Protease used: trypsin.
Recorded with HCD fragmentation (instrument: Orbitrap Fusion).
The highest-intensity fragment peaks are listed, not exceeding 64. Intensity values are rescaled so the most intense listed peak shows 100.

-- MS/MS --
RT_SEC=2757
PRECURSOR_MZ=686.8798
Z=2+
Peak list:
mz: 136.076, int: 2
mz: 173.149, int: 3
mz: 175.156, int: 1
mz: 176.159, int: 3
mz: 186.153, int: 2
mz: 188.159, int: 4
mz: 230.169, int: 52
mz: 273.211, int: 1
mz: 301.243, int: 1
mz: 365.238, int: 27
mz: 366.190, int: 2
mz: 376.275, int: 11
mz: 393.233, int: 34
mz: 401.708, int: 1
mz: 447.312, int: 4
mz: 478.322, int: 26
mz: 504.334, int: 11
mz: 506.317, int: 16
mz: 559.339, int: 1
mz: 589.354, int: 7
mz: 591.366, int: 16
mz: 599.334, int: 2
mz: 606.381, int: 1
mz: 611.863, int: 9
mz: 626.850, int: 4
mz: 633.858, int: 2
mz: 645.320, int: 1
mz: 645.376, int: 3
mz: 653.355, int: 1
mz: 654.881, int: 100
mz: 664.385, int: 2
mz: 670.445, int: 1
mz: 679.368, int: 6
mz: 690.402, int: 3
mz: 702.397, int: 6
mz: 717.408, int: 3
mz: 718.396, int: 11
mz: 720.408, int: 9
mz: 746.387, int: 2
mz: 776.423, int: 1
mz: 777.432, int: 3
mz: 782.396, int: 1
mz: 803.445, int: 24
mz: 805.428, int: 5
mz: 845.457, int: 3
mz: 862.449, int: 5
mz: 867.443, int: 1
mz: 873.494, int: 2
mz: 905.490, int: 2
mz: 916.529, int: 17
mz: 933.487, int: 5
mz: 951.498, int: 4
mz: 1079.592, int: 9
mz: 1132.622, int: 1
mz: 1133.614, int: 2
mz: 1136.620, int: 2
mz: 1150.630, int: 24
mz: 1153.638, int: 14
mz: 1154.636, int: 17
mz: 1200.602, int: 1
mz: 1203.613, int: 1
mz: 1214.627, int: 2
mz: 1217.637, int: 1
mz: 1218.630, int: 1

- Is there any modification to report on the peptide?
  Yes, a TMT 6/10/11-plex tag on the N-terminus, oxidation on M3 and a TMT 6/10/11-plex tag on K8.

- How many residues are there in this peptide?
  Length: 8 residues.

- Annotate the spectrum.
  {"376.275": "y1", "447.312": "y2", "504.334": "y3", "591.366": "y4", "720.408": "y5", "867.443": "y6", "393.233": "b1", "506.317": "b2", "653.355": "b3", "782.396": "b4", "702.397": "y5-H2O", "803.445": "y6-CH4SO", "916.529": "y7-CH4SO", "589.354": "b3-CH4SO", "718.396": "b4-CH4SO", "805.428": "b5-CH4SO", "862.449": "b6-CH4SO", "933.487": "b7-CH4SO", "365.238": "a1", "478.322": "a2", "654.881": "p-CH4SO++", "136.076": "Y immonium", "230.169": "intact tag"}

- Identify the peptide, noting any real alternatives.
  [TMT6plex]-YIM[Oxidation]ESGAK[TMT6plex]
Reliability: 0.99

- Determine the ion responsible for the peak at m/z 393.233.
  mz=393.233; ion=b1; description=the first residue (Y), charge 1+